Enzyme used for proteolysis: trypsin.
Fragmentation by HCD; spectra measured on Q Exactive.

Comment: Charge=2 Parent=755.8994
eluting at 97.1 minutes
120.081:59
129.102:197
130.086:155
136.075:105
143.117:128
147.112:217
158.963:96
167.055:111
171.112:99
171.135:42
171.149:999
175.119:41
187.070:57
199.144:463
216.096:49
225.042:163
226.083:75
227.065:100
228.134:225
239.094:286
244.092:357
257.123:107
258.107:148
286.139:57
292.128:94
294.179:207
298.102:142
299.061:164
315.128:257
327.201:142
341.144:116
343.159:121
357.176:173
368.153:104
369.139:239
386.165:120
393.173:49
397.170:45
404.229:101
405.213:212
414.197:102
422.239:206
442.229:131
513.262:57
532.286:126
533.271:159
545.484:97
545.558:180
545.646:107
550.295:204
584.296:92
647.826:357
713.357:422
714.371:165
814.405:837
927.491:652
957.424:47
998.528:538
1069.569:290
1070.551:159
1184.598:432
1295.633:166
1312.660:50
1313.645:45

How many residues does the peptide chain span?
The peptide is 13 residues long.

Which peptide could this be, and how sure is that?
VVQDAALTYQQFK, confident, 99%

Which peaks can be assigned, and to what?
147.112 -> y1, 294.179 -> y2, 422.239 -> y3, 550.295 -> y4, 713.357 -> y5, 814.405 -> y6, 927.491 -> y7, 998.528 -> y8, 1069.569 -> y9, 1184.598 -> y10, 1312.660 -> y11, 199.144 -> b2, 327.201 -> b3, 442.229 -> b4, 513.262 -> b5, 584.296 -> b6, 129.102 -> y1-H2O, 130.086 -> y1-NH3, 404.229 -> y3-H2O, 405.213 -> y3-NH3, 532.286 -> y4-H2O, 533.271 -> y4-NH3, 1295.633 -> y11-NH3, 647.826 -> y11-H2O^2, 171.149 -> a2, 187.070 -> internal DA, 216.096 -> internal QD-CO, 228.134 -> internal VQ, 244.092 -> internal QD, 257.123 -> internal QQ, 258.107 -> internal DAA, 292.128 -> internal YQ, 315.128 -> internal QDA, 343.159 -> internal VQD, 386.165 -> internal QDAA, 393.173 -> internal TYQ, 414.197 -> internal VQDA, 120.081 -> F immonium, 136.075 -> Y immonium

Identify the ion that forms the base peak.
m/z 171.149, ion a2, the first 2 residues (VV), charge 1+, minus CO.

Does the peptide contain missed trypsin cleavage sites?
The peptide contains none.

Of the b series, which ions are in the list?
b2, b3, b4, b5 and b6.